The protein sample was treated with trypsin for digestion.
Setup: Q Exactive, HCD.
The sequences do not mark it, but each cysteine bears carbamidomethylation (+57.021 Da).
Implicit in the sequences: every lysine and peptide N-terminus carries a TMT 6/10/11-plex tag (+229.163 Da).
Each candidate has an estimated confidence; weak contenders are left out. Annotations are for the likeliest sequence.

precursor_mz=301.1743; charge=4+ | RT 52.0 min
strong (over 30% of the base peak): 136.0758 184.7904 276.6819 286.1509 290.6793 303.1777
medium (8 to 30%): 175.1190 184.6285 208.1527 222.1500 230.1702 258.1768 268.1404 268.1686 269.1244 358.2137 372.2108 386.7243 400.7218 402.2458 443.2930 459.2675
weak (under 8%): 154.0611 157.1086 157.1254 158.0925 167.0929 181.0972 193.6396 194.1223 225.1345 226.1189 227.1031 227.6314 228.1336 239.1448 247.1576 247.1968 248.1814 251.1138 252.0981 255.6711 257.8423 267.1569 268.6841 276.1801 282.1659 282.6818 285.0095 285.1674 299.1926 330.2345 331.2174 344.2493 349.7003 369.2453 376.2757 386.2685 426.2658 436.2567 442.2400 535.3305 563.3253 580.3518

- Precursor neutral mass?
  Neutral mass: 1200.668 Da; formula: (m/z − 1.00728) × 4.

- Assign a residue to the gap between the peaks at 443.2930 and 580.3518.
  Observed 137.0588, residue mass 137.0589, matched to histidine (H).

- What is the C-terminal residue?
  R, that is, arginine.

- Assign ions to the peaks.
  136.0758 -> Imm-Y, 157.1086 -> y1-H2O, 158.0925 -> y1-NH3, 175.1190 -> y1, 193.6396 -> b1++, 194.1223 -> b3+++, 222.1500 -> b2++, 228.1336 -> internal VQ, 230.1702 -> whole tag, 282.1659 -> b3-NH3++, 285.1674 -> y2-H2O, 286.1509 -> y2-NH3, 290.6793 -> b3++, 303.1777 -> y2, 372.2108 -> b4++, 386.2685 -> b1, 400.7218 -> b5++, 402.2458 -> y3, 426.2658 -> b2-NH3, 442.2400 -> y4-NH3, 443.2930 -> b2, 459.2675 -> y4, 563.3253 -> b3-NH3, 580.3518 -> b3

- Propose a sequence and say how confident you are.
  * RGHYGVQR (confidence 0.99)